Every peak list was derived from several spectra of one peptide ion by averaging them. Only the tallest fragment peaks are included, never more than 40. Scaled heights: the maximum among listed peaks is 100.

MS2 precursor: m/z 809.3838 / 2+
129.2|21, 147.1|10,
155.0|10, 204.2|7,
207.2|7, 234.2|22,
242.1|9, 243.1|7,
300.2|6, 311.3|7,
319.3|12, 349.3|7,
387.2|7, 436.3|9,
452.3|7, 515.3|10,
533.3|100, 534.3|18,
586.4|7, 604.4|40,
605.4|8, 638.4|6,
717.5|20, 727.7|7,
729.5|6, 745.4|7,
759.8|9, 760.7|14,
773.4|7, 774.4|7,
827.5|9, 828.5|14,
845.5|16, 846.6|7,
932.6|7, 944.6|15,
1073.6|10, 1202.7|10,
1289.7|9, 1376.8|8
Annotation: 129.2 y1-H2O, 147.1 y1, 155.0 b2, 234.2 y2, 242.1 b3, 311.3 b4-H2O, 349.3 y3, 436.3 y4, 515.3 y5-H2O, 533.3 y5, 534.3 y5+i, 586.4 y6-H2O, 604.4 y6, 605.4 y6+i, 717.5 y7, 745.4 a8, 773.4 b8, 827.5 y8-H2O, 828.5 y8-NH3, 845.5 y8, 846.6 y8+i, 944.6 y9, 1073.6 y10, 1202.7 y11, 1289.7 y12, 1376.8 y13
Candidate peptides:
1) GPSSSEEVQLAPSDSK [0.99]
Chemical formula: C66H108N18O29 | Explained intensity: 79% | Order not shown by the fragments: G1-P2

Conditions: Species: Zea mays. Precursors were fragmented using HCD. Fragments were measured at unit resolution, so match them within 0.5 m/z.